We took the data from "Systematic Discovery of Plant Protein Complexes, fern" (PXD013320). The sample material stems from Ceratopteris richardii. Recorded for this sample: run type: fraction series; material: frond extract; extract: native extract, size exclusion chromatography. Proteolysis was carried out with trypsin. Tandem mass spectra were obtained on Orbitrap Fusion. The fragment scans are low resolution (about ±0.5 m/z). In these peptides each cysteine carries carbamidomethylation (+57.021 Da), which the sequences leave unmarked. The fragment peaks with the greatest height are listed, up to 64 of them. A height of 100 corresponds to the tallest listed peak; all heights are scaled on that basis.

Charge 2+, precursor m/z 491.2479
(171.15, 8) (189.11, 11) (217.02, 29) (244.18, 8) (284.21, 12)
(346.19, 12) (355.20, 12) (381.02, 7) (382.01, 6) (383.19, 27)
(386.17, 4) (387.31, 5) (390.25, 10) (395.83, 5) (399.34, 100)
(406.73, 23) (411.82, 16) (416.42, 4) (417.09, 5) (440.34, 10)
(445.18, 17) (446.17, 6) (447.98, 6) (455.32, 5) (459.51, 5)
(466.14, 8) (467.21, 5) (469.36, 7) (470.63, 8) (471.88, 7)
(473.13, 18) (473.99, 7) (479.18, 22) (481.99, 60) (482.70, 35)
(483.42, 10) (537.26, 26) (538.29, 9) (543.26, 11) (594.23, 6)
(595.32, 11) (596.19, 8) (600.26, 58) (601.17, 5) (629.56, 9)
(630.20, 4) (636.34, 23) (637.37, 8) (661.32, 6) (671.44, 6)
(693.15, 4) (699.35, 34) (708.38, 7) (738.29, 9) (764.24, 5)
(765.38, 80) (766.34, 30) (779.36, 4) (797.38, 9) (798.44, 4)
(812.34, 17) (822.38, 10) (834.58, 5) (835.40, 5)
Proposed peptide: SEEVFTAAK (near certain)
Mods: none
Formula: C43H68N10O16
Calculated mass: 980.4815 Da
Mass error: -0.2 ppm
Share of listed intensity explained: 38%
Bonds covered: 7 of 8
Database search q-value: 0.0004
Neutral mass: 980.481 Da
Order not fixed by the main ion series: S1-E2
What each peak is:
| m/z | ion |
|---|---|
| 390.25 | y4 |
| 537.26 | y5 |
| 636.34 | y6 |
| 765.38 | y7 |
| 383.19 | y7^2+ |
| 217.02 | b2 |
| 346.19 | b3 |
| 445.18 | b4 |
| 693.15 | b6 |
| 764.24 | b7 |
| 835.40 | b8 |
| 189.11 | a2 |
| 481.99 | prec-18^2+ |
| 446.17 | b4 isotope |
| 538.29 | y5 isotope |
| 637.37 | y6 isotope |
| 766.34 | y7 isotope |